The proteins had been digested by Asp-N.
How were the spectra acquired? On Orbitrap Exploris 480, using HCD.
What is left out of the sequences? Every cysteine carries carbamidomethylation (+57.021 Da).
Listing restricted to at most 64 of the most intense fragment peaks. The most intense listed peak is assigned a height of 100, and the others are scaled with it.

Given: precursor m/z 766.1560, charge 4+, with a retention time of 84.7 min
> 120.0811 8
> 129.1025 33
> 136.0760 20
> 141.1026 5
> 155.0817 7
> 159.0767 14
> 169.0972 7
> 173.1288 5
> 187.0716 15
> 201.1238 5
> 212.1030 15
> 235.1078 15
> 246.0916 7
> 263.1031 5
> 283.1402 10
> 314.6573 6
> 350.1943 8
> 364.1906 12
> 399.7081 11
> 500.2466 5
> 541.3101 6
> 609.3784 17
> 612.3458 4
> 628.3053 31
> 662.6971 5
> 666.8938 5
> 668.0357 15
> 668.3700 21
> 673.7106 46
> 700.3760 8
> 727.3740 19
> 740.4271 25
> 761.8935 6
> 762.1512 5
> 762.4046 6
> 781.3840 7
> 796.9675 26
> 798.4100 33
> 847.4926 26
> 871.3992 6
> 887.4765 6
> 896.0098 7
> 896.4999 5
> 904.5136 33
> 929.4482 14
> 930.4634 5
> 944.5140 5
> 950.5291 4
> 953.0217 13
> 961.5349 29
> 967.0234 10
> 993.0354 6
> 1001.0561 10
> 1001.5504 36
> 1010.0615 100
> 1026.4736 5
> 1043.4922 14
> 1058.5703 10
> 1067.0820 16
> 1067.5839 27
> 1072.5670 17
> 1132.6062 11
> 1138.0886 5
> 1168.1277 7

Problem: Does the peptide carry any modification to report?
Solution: No, nothing to report.

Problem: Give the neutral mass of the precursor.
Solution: 3060.595 Da, where the mass equals 4 times (m/z − 1.00728).

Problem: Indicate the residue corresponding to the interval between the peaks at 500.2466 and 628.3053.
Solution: That is a gap of 128.0587, so it matches glutamine (Q) (residue mass 128.0586).

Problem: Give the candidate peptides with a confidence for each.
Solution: DAAKNQVAMNPNNTIFDAKRLIGRKFE, near certain

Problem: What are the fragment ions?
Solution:
120.0811  immonium F
159.0767  a2
187.0716  b2
212.1030  internal NP
235.1078  internal FD-CO
246.0916  internal MN
263.1031  internal FD
314.6573  b6++
364.1906  b7++
399.7081  b8++
500.2466  b5
609.3784  y10++
628.3053  b6
666.8938  y11++
673.7106  y17+++
727.3740  b7
740.4271  y12++
761.8935  parent-NH3++++
762.1512  parent-NH3++++ isotope
762.4046  parent-NH3++++ 2nd isotope
781.3840  b8-NH3
796.9675  y13++
798.4100  b8
847.4926  y14++
904.5136  y15++
929.4482  b9
953.0217  y16-NH3++
961.5349  y16++
1001.0561  y17-H2O++
1001.5504  y17-NH3++
1010.0615  y17++
1026.4736  b10-NH3
1043.4922  b10
1058.5703  y18-NH3++
1067.0820  y18++
1067.5839  y18++ isotope
1132.6062  y19++
1168.1277  y20++

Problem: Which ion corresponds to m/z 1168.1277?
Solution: m/z 1168.1277 is assigned as y20++, that is, the last 20 residues (AMNPNNTIFDAKRLIGRKFE), charge 2+.

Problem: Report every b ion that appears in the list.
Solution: b2, b5, b6, b7, b8, b9 and b10.

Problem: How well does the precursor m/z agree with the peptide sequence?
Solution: Using the theoretical m/z of 766.1555, one obtains an error of +0.7 ppm.